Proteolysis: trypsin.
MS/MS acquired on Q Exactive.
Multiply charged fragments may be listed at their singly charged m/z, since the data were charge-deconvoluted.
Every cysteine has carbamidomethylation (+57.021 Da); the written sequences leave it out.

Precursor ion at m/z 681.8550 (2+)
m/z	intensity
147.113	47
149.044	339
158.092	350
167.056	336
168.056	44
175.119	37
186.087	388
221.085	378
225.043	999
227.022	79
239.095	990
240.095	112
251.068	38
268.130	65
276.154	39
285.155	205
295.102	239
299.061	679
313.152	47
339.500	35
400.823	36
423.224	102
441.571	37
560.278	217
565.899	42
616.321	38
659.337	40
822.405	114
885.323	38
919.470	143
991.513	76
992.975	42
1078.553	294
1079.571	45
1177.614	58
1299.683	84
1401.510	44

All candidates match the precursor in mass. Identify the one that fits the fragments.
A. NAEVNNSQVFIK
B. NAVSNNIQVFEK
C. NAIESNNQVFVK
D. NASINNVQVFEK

Pick B, NAVSNNIQVFEK. Count the b and y ions that match: 3 for A, 8 for B, 3 for C and 5 for D.

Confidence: very strong
Matched peaks: 147.113 y1, 158.092 a2, 186.087 b2, 268.130 b3-NH3, 276.154 y2, 285.155 b3, 423.224 y3, 616.321 y11-NH3++, 991.513 y8, 1078.553 y9, 1177.614 y10